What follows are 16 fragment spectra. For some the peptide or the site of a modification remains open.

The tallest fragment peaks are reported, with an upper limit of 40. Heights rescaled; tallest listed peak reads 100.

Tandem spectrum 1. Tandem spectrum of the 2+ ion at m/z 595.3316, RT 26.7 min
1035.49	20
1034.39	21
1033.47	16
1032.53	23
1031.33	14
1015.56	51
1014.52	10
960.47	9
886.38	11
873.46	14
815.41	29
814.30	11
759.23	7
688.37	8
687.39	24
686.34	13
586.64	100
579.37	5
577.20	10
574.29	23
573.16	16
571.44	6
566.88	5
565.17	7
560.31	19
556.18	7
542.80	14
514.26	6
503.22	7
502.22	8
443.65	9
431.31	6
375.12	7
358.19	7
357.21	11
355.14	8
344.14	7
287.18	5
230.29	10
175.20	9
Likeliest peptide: (+229.16)-SNAALQAER via the M+1 peak
Confidence: almost certain, 99%
Explained intensity: 41%
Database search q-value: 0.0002
Assigned peaks:
y1: 175.20
y2-NH3: 287.18
y6++: 344.14
y3-H2O: 357.21
y3: 375.12
b2: 431.31
b3: 502.22
b4-NH3: 556.18
b4: 573.16
p-NH3++: 586.64
b5: 686.34
y6: 687.39
y6 iso1: 688.37
b6: 814.30
b8: 1014.52

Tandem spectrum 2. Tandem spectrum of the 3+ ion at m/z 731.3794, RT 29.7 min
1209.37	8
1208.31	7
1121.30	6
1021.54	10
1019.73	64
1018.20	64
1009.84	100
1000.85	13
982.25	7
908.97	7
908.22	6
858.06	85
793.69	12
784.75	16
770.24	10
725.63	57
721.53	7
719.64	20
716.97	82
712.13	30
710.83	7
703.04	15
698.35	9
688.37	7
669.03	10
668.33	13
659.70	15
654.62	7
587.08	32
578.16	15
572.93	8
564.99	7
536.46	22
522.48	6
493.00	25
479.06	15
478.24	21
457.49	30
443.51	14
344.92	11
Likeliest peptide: (+229.16)-K(+229.16)TPQASTYSYETSDR
Confidence: almost certain, 99%
Explained intensity: 59%
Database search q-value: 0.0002
Cleavage: one end was not made by the enzyme
Assigned peaks:
b2++: 344.92
b4++: 457.49
y4: 478.24
b5++: 493.00
b6++: 536.46
b7-H2O++ or b7-NH3++: 578.16
b7++: 587.08
b8-H2O++ or b8-NH3++: 659.70
b8++: 668.33
b2: 688.37
b9-H2O++: 703.04
b9++: 712.13
p-H2O+++: 725.63
y6: 770.24
b10++: 793.69
b11++: 858.06
b12++: 908.97
b14-H2O++ or b14-NH3++: 1000.85
b14++: 1009.84
y9: 1121.30
y10: 1208.31

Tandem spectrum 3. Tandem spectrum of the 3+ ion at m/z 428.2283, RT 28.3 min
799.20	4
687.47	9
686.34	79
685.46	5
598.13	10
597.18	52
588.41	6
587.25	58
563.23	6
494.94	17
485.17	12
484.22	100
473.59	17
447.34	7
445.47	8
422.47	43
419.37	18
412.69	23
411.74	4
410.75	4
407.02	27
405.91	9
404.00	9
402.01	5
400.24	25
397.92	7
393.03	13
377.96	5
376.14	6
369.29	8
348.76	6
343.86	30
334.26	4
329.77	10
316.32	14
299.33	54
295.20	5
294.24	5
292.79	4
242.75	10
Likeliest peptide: (+229.16)-AGDNVLN(+0.98)GHR
Confidence: almost certain, 98%
Explained intensity: 70%
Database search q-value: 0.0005
Assigned peaks:
y4++: 242.75
y2-NH3: 295.20
y5++: 299.33
b5++: 343.86
y6++: 348.76
y3: 369.29
b6++: 400.24
y7++: 405.91
p-H2O+++: 422.47
y4: 484.22
y4 iso1: 485.17
b4: 587.25
b4 iso1: 588.41
y5: 597.18
y5 iso1: 598.13
b5: 686.34
b5 iso1: 687.47

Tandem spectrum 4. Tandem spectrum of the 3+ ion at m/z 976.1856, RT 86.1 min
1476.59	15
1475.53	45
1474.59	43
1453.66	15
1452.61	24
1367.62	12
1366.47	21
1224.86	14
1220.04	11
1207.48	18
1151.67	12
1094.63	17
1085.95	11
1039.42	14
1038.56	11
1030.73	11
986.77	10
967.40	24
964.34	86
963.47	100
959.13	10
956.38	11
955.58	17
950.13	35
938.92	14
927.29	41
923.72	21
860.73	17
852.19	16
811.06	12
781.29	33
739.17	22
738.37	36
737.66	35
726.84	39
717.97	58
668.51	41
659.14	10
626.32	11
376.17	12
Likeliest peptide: (+229.16)-HLVTGQNAN(+0.98)STVPAVQNLLFLC(+57.02)GSR
Confidence: about even, 40%
Alternative assignments: (+229.16)-HLVTGQN(+0.98)ANSTVPAVQNLLFLC(+57.02)GSR [less likely, 35%]; (+229.16)-HLVTGQNANSTVPAVQN(+0.98)LLFLC(+57.02)GSR [less likely, 5%]; (+229.16)-HLVTGQ(+0.98)NANSTVPAVQNLLFLC(+57.02)GSR [less likely, 5%]
Localization is not certain.
Assigned peaks for the leading candidate:
b12-H2O++: 717.97
b12++: 726.84
y13++: 738.37
y6: 739.17
b14++: 811.06
y7: 852.19
b15++: 860.73
y17++: 938.92
b18++: 1038.56
b19-NH3++ or b19-H2O++: 1085.95
b19++: 1094.63
y10: 1207.48
b21++: 1224.86
b12: 1452.61
b12 iso1: 1453.66
y13: 1474.59
y13 iso1: 1475.53

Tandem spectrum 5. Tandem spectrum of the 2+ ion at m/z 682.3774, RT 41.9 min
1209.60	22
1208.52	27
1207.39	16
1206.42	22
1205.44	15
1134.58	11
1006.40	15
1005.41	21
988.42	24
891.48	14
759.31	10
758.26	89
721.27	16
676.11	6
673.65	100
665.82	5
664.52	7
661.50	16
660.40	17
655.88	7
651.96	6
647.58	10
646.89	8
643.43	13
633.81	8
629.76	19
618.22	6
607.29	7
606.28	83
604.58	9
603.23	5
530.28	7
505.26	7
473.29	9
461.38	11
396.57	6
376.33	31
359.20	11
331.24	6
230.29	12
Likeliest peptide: (+229.16)-ENGIDTEK(+229.16)
Confidence: almost certain, 99%
Explained intensity: 63%
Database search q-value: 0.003
Assigned peaks:
a1: 331.24
b1: 359.20
y1: 376.33
b2: 473.29
y2: 505.26
b3: 530.28
y3: 606.28
y3 iso1: 607.29
b4: 643.43
p-H2O++: 673.65
y4: 721.27
b5: 758.26
b5 iso1: 759.31
y6: 891.48
b7: 988.42
y7: 1005.41
y7 iso1: 1006.40

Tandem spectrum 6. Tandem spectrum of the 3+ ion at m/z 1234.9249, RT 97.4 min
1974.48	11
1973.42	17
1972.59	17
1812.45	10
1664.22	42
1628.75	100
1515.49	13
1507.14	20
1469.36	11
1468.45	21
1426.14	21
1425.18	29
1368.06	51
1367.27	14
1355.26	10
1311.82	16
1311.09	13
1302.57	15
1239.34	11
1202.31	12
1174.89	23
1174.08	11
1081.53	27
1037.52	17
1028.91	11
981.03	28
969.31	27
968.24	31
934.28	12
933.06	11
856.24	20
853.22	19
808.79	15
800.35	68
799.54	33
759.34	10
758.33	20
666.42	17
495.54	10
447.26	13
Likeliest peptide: (+229.16)-C(+57.02)HQYDGLVELATIC(+57.02)ALC(+57.02)N(+0.98)DSALDYNEAK(+229.16)
Confidence: about even, 60%
Alternative assignments: (+229.16)-C(+57.02)HQYDGLVELATIC(+57.02)ALC(+57.02)NDSALDYNEAK(+229.16) via the M+1 peak [less likely, 35%]
The extra dalton could be deamidation or an isotope peak.
Assigned peaks for the leading candidate:
y2: 447.26
b6++: 495.54
b9++: 666.42
b11++: 758.33
b4-H2O or b12-H2O++: 800.35
b12++: 808.79
y5: 853.22
b5: 933.06
y6: 968.24
b15++: 981.03
b16-NH3++ or b16-H2O++: 1028.91
b16++: 1037.52
y7: 1081.53
b18++: 1174.89
b8: 1202.31
y9: 1239.34
b21-H2O++: 1302.57
b21++: 1311.82
b22++: 1368.06
b24++: 1507.14
b11: 1515.49
b26++: 1628.75
b27++: 1664.22

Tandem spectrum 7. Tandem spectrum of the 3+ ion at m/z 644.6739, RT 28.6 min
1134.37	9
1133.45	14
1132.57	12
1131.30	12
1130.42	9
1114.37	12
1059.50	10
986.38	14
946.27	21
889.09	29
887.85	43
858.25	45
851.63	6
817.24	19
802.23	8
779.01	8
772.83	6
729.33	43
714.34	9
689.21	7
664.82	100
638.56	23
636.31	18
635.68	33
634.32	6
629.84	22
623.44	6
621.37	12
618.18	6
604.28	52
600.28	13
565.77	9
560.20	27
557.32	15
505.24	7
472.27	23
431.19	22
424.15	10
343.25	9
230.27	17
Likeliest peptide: (+229.16)-SASEPTPGERGEEK(+229.16)
Confidence: almost certain, 99%
Explained intensity: 36%
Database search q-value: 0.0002
Assigned peaks:
y5++: 424.15
y2: 505.24
y8++: 565.77
b4: 604.28
b10++: 621.37
y3: 634.32
y10++: 664.82
b12++: 714.34
y11++: 729.33
y12++: 772.83
b13++: 779.01
b6: 802.23
y8: 1130.42

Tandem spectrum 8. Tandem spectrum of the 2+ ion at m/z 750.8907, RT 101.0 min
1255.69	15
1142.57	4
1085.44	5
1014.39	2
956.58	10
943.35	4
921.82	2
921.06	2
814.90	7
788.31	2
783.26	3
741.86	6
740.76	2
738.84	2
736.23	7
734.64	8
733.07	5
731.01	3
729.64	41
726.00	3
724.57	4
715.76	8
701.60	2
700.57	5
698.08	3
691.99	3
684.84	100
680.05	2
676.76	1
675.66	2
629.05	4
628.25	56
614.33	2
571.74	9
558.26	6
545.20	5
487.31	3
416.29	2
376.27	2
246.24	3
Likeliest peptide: (+229.16)-EQAPDSVEGLLN
Confidence: highly likely, 90%
Explained intensity: 17%
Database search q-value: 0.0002
Cleavage: one end was not made by the enzyme
Assigned peaks:
y2: 246.24
y4: 416.29
b2: 487.31
y5: 545.20
b3: 558.26
p-H2O++: 741.86
y9: 943.35
b7: 956.58
b8: 1085.44
b10: 1255.69

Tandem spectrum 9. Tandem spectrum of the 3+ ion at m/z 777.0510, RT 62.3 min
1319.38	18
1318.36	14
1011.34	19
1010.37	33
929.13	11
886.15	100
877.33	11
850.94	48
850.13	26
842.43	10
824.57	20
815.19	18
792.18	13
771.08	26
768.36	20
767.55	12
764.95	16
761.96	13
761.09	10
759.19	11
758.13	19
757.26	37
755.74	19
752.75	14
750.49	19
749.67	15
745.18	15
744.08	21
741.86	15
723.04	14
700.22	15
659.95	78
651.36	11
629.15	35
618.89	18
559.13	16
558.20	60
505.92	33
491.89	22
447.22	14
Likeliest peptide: (+229.16)-HGETLGWPEYNWAPNTAR via the M+1 peak
Confidence: highly likely, 90%
Explained intensity: 56%
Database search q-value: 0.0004
Assigned peaks:
b7++: 505.92
y5: 558.20
y5 iso1: 559.13
b9++: 618.89
y6: 629.15
y11++: 659.95
b10++: 700.22
y12++: 752.75
b11++: 757.26
y7: 815.19
b12++: 850.13
b13++: 886.15
y8: 929.13
b7: 1010.37
b7 iso1: 1011.34
y11: 1318.36

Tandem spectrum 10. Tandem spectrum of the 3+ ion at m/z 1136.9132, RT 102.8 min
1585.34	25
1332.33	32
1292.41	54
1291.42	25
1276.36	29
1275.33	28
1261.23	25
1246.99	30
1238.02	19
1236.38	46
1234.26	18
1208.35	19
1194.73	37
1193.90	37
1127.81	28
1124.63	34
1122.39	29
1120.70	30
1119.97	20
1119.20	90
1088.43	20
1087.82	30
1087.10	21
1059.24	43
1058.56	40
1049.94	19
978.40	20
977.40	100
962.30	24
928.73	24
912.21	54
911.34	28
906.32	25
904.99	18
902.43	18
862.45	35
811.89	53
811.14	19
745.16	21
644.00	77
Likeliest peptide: (+229.16)-LNK(+229.16)PFLDYGDTVMYGLEC(+57.02)SPSTWVR via the M+2 peak
Confidence: more likely than not, 80%
Alternative assignments: (+229.16)-LN(+0.98)K(+229.16)PFLDYGDTVMYGLEC(+57.02)SPSTWVR via the M+1 peak [less likely, 10%]
The extra dalton could be deamidation or an isotope peak.
Assigned peaks for the leading candidate:
b7++: 644.00
y6: 745.16
b10++: 811.89
b12-H2O++: 902.43
b4 or b12++: 911.34
b13++: 977.40
b14-NH3++ or b14-H2O++: 1049.94
b5 or b14++: 1058.56
b15++: 1087.10
b17++: 1208.35
y10: 1234.26
y11: 1291.42
y13: 1585.34

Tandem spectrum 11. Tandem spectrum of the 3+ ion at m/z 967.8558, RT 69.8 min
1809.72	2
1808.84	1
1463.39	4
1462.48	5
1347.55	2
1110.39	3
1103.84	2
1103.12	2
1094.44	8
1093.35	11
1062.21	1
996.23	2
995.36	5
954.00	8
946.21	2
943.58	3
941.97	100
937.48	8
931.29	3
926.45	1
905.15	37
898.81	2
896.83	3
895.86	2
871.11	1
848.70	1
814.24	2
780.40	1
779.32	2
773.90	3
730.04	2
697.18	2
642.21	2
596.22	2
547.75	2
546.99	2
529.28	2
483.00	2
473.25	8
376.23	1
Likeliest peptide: (+229.16)-SIVIHWQPPSSTTQN(+0.98)GQITGYK(+229.16)
Confidence: highly likely, 90%
Explained intensity: 35%
Assigned peaks:
b6++: 483.00
y3: 596.22
b4: 642.21
y4: 697.18
b5: 779.32
b5 iso1: 780.40
y15++: 905.15
a6: 937.48
b15++: 954.00
y7: 995.36
y7 iso1: 996.23
y8-NH3 or b7: 1093.35
y8: 1110.39
y15: 1808.84

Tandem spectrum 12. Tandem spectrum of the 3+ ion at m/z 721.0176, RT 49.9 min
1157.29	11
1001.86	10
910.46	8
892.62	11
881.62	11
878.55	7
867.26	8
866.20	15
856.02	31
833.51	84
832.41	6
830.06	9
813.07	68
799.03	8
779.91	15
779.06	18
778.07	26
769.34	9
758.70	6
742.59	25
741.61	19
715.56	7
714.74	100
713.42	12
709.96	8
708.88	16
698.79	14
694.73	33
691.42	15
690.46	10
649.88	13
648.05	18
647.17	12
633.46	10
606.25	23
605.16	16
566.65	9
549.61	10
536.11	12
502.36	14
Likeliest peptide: (+229.16)-FLDYQMEHSNEC(+57.02)K(+229.16) via the M+2 peak
Confidence: almost certain, 98%
Explained intensity: 16%
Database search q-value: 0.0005
Assigned peaks:
y6++: 502.36
y2: 536.11
y7++: 566.65
b3: 605.16
b8++ or y3-H2O: 647.17
y10++: 778.07
y5: 866.20
y5 iso1: 867.26
b12++: 892.62

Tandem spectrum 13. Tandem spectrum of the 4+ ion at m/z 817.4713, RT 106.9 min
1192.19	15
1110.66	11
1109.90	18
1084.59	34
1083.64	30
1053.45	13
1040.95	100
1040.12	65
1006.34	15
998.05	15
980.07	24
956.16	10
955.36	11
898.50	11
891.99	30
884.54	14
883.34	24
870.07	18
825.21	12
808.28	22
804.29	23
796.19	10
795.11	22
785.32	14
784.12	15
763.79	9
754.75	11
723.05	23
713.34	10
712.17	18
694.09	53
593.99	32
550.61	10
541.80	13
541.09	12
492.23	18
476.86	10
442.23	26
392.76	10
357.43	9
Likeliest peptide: (+229.16)-QQNLAVSESPVTPSALAELLNLLDRK(+229.16) via the M+2 peak
Confidence: highly likely, 90%
Explained intensity: 29%
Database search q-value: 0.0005
Assigned peaks:
b9++: 593.99
y17+++: 694.09
y18+++: 723.05
y20+++: 795.11
b15++: 870.07
y14++: 891.99
y17++: 1040.12

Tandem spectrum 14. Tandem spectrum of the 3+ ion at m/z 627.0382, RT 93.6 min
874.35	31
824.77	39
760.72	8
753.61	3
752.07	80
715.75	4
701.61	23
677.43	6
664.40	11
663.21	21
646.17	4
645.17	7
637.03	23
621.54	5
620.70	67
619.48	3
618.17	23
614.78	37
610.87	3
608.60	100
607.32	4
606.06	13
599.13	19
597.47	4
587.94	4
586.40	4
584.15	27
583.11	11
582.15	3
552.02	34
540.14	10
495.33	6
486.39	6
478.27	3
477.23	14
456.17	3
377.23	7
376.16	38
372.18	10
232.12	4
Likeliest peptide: (+229.16)-YEPLASVLLGETK(+229.16) via the M+1 peak
Confidence: more likely than not, 80%
Assigned peaks:
y1: 376.16
y1 iso1: 377.23
y2: 477.23
y2 iso1: 478.27
b8++: 552.02
b9-H2O++: 599.13
y3: 606.06
b9++: 608.60
p-H2O+++: 620.70
b10++: 637.03
y4-H2O: 645.17
y4: 663.21
y4 iso1: 664.40
b11++: 701.61
b12++: 752.07

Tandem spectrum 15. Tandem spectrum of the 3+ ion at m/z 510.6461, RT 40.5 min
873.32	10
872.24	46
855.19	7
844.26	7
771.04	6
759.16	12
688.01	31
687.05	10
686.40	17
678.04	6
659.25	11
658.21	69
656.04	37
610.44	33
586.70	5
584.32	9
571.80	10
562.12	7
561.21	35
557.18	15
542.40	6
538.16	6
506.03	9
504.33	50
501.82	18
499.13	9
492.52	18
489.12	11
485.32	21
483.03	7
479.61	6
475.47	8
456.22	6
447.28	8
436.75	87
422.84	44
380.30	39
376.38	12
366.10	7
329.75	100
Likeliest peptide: (+229.16)-RELMIPGGAK(+229.16)
Confidence: almost certain, 99%
Explained intensity: 58%
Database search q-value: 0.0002
Cleavage: one end was not made by the enzyme
Assigned peaks:
y5++: 329.75
b4++: 380.30
b5++: 436.75
y2: 447.28
b6++: 485.32
y3: 504.33
b8++: 542.40
y4: 561.21
y4 iso1: 562.12
y5: 658.21
y5 iso1: 659.25
b4: 759.16
b5: 872.24
b5 iso1: 873.32

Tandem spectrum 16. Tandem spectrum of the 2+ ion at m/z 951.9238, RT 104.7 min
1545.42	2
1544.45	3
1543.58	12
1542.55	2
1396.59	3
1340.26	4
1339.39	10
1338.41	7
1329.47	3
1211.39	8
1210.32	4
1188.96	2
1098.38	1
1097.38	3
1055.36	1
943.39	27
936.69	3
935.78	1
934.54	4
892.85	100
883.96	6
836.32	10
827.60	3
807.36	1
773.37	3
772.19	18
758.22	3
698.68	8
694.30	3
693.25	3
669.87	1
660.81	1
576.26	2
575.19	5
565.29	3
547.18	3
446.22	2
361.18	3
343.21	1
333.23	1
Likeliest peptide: (+229.16)-ESESC(+57.02)DC(+57.02)LQGFQLT
Confidence: almost certain, 99%
Explained intensity: 12%
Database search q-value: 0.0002
Cleavage: one end was not made by the enzyme
Assigned peaks:
y3: 361.18
b2: 446.22
y5: 565.29
b3: 575.19
b3 iso1: 576.26
y6: 693.25
b7: 1097.38
b7 iso1: 1098.38
b8: 1210.32
b9: 1338.41
b11: 1542.55

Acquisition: Organism of origin: Mus musculus. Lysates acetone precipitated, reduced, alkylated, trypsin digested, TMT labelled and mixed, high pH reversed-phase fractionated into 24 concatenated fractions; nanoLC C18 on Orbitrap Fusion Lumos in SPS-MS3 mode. Proteins were proteolysed with trypsin. Fragmented by CID. Fragments were measured at unit resolution, so match them within 0.5 m/z.